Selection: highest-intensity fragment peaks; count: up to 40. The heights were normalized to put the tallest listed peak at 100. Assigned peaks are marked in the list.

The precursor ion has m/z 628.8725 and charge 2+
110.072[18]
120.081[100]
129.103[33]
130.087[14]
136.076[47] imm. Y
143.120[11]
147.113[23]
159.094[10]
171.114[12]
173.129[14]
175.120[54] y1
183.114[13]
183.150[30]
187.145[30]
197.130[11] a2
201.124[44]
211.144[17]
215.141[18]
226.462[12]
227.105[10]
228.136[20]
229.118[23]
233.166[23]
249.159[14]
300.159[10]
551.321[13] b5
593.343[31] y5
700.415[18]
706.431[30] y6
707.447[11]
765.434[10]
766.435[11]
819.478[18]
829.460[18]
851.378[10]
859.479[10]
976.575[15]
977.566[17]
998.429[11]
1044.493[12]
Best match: [Gln->pyro-Glu]-QLLNVLGVVYR
Confidence: very likely
Chemical formula: C59H97N15O15 | Matched intensity: 22% | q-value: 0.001 | Stretches of unproven order: Q1-V5, G7-Y10

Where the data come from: The proteins had been digested by trypsin. Fragmentation used: HCD.